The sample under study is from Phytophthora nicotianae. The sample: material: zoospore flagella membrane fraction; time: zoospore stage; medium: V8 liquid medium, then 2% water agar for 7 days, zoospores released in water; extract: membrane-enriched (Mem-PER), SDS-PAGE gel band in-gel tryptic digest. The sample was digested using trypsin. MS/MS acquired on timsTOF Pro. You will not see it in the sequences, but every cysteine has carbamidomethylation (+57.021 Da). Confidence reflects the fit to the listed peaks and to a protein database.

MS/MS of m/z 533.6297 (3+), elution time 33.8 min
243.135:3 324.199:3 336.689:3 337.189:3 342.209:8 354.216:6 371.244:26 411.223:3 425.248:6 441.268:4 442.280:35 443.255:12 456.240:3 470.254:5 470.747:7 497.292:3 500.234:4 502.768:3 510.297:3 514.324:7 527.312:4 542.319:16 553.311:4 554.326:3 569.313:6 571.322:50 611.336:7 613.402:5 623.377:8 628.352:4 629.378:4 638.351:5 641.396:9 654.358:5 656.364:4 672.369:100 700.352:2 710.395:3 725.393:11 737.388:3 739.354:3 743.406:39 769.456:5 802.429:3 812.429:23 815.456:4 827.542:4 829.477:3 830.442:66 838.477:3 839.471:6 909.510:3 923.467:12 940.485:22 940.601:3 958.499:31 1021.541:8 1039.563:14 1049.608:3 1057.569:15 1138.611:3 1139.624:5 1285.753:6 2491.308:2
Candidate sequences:
1. SILEVVQSATEAPVR, 0.99
Calculated mass: 1597.8675 Da
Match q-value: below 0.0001
Precursor neutral mass: 1597.867 Da
Stretches of unproven order: S1-E4, P13-R15
Fragment ions:
y6 672.369
y8 830.442
y5 571.322
y7 743.406
y4 442.280
y9 958.499
y3 371.244
y8-18 812.429
y9-18 940.485
b5 542.319
y10 1057.569
y10-18 1039.563
b4 443.255
y7-18 725.393
b6 641.396
b6-18 623.377
y9-18(2+) 470.747
a5 514.324
y4-17 425.248
y3-17 354.216
y6-18 654.358
y11-17 1139.624
b7 769.456
y5-18 553.311
internal LE 243.135
y11-18 1138.611
b9-18 909.510
y6(2+) 336.689
b8-18 838.477